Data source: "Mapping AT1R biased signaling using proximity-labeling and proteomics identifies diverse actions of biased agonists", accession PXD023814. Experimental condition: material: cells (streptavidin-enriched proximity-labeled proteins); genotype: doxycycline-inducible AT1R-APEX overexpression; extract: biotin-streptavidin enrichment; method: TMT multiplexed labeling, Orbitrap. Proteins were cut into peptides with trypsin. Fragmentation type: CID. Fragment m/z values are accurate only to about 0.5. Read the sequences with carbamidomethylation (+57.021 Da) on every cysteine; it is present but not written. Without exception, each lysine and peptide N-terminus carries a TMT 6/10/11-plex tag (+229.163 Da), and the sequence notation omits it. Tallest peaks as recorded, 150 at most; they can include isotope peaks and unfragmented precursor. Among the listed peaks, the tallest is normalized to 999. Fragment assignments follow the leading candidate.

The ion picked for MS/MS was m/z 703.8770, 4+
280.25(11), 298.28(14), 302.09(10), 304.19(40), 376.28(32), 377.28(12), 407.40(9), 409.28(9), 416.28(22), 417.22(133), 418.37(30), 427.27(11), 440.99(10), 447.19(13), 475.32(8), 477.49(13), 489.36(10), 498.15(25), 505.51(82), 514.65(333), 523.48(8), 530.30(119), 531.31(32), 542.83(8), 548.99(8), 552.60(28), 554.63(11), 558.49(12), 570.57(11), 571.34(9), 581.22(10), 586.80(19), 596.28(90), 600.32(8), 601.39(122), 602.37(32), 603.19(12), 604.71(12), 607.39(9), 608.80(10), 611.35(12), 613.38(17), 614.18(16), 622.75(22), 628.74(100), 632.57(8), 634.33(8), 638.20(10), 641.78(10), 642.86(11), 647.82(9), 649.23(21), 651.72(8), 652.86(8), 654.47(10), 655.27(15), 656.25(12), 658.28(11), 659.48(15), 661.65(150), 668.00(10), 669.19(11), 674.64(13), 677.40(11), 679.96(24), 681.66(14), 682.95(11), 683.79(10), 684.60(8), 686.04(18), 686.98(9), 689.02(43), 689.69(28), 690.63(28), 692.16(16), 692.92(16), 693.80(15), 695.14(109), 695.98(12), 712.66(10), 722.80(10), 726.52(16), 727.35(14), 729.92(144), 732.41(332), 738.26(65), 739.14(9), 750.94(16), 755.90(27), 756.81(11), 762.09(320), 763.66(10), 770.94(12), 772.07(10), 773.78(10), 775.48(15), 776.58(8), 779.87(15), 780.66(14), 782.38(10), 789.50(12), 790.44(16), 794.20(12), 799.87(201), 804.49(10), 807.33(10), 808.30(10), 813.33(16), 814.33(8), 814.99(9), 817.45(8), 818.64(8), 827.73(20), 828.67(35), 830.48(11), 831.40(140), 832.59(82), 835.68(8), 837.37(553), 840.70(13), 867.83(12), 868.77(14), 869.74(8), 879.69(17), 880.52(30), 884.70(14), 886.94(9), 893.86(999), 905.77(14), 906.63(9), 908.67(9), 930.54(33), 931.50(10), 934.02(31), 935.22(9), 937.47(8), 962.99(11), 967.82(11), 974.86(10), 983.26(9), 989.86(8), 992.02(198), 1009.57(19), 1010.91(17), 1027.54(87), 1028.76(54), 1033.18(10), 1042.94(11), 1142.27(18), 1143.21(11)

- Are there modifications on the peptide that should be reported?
  No modification to report.

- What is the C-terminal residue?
  Arginine, R.

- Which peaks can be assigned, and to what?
  304.19  y2
417.22  y3
530.30  y4
601.39  y5
831.40  y7
416.28  y7^2
930.54  y8
1027.54  y9
514.65  y9^2
732.41  y19^3
880.52  b5
679.96  b9^2
837.37  b12^2
893.86  b13^2
418.37  y3 M+1
531.31  y4 M+1
602.37  y5 M+1
832.59  y7 M+1
931.50  y8 M+1

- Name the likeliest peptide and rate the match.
  MQEDFLVHEVTNLPVTEALIER, near certain, 99%

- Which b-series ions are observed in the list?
  b5, b9, b12 and b13.